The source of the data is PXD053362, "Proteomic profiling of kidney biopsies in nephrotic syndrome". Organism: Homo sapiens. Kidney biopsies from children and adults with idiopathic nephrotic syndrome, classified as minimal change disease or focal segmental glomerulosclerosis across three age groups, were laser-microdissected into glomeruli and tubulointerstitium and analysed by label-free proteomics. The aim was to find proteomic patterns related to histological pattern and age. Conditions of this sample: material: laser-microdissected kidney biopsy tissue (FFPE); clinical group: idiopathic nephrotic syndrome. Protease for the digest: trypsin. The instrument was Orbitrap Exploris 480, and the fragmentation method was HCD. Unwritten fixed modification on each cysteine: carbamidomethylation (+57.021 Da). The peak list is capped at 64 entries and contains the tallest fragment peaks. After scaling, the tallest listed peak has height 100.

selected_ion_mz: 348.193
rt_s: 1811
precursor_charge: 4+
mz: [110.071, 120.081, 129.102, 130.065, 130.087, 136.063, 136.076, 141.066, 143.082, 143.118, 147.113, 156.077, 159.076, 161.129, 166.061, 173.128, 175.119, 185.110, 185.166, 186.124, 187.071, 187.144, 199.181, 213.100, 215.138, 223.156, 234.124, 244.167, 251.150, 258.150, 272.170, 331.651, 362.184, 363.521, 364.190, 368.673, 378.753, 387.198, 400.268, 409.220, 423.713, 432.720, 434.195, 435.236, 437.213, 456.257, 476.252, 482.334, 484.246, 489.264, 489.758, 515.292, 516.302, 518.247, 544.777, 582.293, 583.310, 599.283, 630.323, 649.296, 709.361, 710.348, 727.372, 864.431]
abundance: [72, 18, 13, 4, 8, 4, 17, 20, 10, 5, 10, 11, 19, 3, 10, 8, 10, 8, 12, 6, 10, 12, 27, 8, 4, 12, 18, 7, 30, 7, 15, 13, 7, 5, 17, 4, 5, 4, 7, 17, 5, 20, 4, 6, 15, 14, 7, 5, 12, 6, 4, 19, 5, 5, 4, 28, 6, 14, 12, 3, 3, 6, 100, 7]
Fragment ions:
* 147.11 = y(1)
* 244.17 = y(2)
* 400.27 = y(3)
* 515.29 = y(4)
* 258.15 = y(4)^2+
* 630.32 = y(5)
* 727.37 = y(6)
* 364.19 = y(6)^2+
* 864.43 = y(7)
* 432.72 = y(7)^2+
* 489.26 = y(8)^2+
* 582.29 = y(10)^2+
* 129.10 = y(1)-H2O
* 130.09 = y(1)-NH3
* 709.36 = y(6)-H2O
* 710.35 = y(6)-NH3
* 423.71 = y(7)-H2O^2+
* 544.78 = y(9)-H2O^2+
* 199.18 = a(2)
* 159.08 = internal-GE-CO
* 187.07 = internal-GE
* 223.16 = internal-LH-CO
* 251.15 = internal-LH
* 437.21 = internal-GELH
* 110.07 = immonium H
Sequence: IIGELHPDDRPK
Confidence: 99%
Modifications: none; Chemical formula: C61H100N18O19; Calculated monoisotopic mass: 1388.7412 Da; Explained intensity: 58%; Bond coverage: 9 of 11; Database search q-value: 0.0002; Measured neutral mass: 1388.743 Da